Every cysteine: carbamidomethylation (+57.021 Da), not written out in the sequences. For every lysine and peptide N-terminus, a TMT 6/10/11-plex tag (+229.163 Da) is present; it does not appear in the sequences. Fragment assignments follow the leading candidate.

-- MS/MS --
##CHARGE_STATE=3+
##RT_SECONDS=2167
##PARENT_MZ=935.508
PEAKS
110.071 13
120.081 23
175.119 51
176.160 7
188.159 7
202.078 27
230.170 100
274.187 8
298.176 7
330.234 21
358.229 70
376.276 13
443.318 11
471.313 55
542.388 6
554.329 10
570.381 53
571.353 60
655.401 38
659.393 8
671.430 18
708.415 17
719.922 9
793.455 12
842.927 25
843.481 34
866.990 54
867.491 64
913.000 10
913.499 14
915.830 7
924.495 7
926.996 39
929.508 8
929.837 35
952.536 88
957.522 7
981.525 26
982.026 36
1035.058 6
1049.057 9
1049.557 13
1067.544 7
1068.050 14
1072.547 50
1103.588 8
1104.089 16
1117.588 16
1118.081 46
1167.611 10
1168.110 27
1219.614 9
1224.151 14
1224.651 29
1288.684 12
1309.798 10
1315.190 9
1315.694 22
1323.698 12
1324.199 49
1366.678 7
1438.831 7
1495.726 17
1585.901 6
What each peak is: 230.17 is whole tag, 952.54 is y8, 358.23 is b1, 867.49 is y12++ isotope, 571.35 is y5, 471.31 is b2, 866.99 is y12++, 570.38 is b3, 175.12 is y1, 1072.55 is b8, 1118.08 is y17++, 927.00 is b12++, 655.40 is y9++, 982.03 is y14++ isotope, 929.84 is precursor-NH3+++, 843.48 is b6, 1224.65 is y19++ isotope, 1168.11 is y18++ isotope, 981.53 is y14++, 120.08 is Imm-F, 1315.69 is b19++, 330.23 is a1, 671.43 is b4, 708.42 is y6, 1495.73 is b11, 1117.59 is b15++, 1068.05 is y16++ isotope, 1224.15 is y19++, 1049.56 is b14++ isotope, 110.07 is Imm-H, 793.46 is y11++, 443.32 is a2, 1309.80 is y9, 1167.61 is y18++, 554.33 is y5-NH3, 1219.61 is b9, 719.92 is y10++, 1049.06 is b14++, 929.51 is precursor-H2O+++, 274.19 is y2, 298.18 is int PSI, 1067.54 is y16++, 1438.83 is y10, 1366.68 is b10, 957.52 is b7, 542.39 is a3, 1585.90 is y11
Assignment: QLVTGDNDFFEKPFHPSIVR
ID confidence: almost certain
Other candidates: n/a
Molecular formula: C124[13C]8H200N30[15N]2O35
Explained intensity: 84%
Bonds covered: 15 of 19
Protein: Cysteine--tRNA ligase (cysS, A0AAD0YYJ4)
Position in protein: 295-314
Neutral mass: 2803.502 Da
Order not shown by the fragments: G5-D6, P13-F14, P16-I18

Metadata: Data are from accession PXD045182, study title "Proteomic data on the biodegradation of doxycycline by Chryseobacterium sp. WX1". Sample origin: Chryseobacterium sp. P567. Sample conditions: strain: WX1; material: cells; time: 24 h; medium: doxycycline degradation medium. Protease: trypsin. For these measurements the instrument was Orbitrap Exploris 480 and fragmentation was done by HCD.